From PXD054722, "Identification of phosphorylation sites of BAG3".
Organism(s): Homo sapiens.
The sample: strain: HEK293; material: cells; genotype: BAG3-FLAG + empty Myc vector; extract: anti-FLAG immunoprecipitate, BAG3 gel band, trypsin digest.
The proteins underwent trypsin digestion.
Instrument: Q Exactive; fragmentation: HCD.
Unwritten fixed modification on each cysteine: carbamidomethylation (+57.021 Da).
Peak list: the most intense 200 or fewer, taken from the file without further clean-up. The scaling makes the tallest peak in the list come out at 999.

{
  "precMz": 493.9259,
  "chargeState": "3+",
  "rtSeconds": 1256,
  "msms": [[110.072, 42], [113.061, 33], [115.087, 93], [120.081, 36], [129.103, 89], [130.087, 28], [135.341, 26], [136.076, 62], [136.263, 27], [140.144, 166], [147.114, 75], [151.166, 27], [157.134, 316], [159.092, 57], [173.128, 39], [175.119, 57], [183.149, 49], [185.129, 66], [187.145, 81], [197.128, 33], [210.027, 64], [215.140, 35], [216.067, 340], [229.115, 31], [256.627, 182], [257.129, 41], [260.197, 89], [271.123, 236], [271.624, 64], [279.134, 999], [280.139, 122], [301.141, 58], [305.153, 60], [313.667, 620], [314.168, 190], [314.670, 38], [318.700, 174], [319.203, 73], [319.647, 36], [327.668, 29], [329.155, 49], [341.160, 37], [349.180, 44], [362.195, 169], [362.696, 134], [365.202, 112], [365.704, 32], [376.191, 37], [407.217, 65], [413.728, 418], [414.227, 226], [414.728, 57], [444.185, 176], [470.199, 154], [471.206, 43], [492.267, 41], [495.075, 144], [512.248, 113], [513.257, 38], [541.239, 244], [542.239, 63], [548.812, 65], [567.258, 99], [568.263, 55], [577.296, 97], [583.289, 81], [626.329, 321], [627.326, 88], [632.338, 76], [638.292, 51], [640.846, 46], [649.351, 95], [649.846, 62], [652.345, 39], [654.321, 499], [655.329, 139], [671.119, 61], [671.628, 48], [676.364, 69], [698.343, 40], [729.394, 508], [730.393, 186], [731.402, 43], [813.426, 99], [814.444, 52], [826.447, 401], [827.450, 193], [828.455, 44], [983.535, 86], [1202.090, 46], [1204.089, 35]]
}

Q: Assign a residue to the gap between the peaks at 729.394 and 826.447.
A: Measured gap 97.053 versus residue mass 97.053: a match to proline (P).

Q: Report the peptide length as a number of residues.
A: 13 amino acid residues.

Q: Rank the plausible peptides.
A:
1. GDRDPLPPGWEIK	99%

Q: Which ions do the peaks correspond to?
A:
y1 147.11
y2 260.20
y5 632.34
y6 729.39
y6++ 365.20
y7 826.45
y7++ 413.73
b3 329.16
b4 444.19
b5 541.24
b5++ 271.12
b6 654.32
b6++ 327.67
b7++ 376.19
y1-H2O 129.10
y1-NH3 130.09
a6 626.33
PGW internal 341.16
PPGWE internal 567.26
PGWEI internal 583.29
imm W 159.09
b5++ 13C 271.62
y6++ 13C 365.70
y7++ 13C 414.23
y7++ 13C2 414.73
b5 13C 542.24
PPGWE internal 13C 568.26
b6 13C 655.33
y6 13C 730.39
y6 13C2 731.40
y7 13C 827.45
y7 13C2 828.46

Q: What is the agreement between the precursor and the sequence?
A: The theoretical m/z is 493.9245, which gives an error of +2.8 ppm.

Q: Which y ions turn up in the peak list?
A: y1, y2, y5, y6 and y7.

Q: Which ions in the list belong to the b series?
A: b3, b4, b5, b6 and b7.

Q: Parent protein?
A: BAG family molecular chaperone regulator 3 (BAG3, O95817), residues 17 to 29.